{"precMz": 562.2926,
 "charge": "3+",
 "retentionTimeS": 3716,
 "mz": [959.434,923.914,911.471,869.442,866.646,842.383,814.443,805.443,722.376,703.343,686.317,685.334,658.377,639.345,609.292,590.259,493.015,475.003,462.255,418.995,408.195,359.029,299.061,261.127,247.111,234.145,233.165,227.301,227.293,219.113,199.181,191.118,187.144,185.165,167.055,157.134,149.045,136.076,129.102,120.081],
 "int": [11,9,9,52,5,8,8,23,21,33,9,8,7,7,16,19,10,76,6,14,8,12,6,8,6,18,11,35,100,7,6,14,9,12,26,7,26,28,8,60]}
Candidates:
- LM(ox)NTNLIFIM(ox)VESK - very high
Formula: C74H125N17O23S2 | Theoretical neutral mass: 1683.8576 Da | Precursor error: -0.9 ppm | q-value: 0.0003 | From protein: Voltage-dependent calcium channel subunit alpha-2/delta-1 (CACNA2D1, P54289) | Measured neutral mass: 1683.856 Da | Residues whose order the peaks leave open: L1-M2, N3-N5, V11-E12, S13-K14
What each peak is: 234.15 = y2, 462.26 = y4, 609.29 = y5, 722.38 = y6, 869.44 = y7, 261.13 = b2, 590.26 = b5, 703.34 = b6, 129.10 = y1-H2O, 658.38 = y6-CH4SO, 805.44 = y7-CH4SO, 639.35 = b6-CH4SO, 685.33 = b6-H2O, 686.32 = b6-NH3, 408.20 = FIM(ox) internal, 120.08 = immonium F

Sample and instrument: Taxonomy: Homo sapiens. Digestion protease: trypsin. Fragmentation was carried out by HCD, with Orbitrap Exploris 480 as the instrument.